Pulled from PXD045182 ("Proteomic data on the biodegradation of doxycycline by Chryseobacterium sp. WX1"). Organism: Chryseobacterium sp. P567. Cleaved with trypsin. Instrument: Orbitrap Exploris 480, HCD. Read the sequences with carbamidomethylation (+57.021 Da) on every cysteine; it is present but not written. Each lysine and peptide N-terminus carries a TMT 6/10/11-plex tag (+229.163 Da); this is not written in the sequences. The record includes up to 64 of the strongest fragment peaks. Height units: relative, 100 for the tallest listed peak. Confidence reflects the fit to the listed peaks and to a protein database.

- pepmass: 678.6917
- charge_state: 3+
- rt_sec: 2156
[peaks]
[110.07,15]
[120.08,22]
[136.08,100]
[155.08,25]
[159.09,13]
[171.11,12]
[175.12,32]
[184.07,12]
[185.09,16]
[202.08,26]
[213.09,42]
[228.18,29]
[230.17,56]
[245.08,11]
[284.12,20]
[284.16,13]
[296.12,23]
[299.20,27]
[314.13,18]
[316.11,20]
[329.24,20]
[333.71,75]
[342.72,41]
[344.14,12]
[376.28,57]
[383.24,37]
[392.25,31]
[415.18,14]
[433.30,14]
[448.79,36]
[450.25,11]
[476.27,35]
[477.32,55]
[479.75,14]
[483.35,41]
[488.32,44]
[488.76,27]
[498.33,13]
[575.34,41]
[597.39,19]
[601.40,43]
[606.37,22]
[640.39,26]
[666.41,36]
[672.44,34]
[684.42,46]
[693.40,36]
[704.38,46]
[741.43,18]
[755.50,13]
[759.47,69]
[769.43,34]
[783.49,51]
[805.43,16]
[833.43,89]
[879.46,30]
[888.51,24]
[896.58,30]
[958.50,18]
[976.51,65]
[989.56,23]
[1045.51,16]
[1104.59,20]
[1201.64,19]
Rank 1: VM(+15.99)VEEPDTESAISILR [0.99]
Mods: oxidation on M2
Formula: C84[13C]4H149N20[15N]O31S
Calculated monoisotopic mass: 2033.0554 Da
Matched intensity: 36%
Bonds covered: 13 of 15
Fragment assignments:
  175.12 y1
  488.32 y4
  601.40 y5
  672.44 y6
  759.47 y7
  888.51 y8
  989.56 y9
  1104.59 y10
  1201.64 y11
  329.24 b1
  476.27 b2
  575.34 b3
  704.38 b4
  833.43 b5
  1045.51 b7
  640.39 b4-CH4SO
  769.43 b5-CH4SO
  805.43 a5
  296.12 int(PDT-H2O)
  314.13 int(PDT)
  230.17 intact tag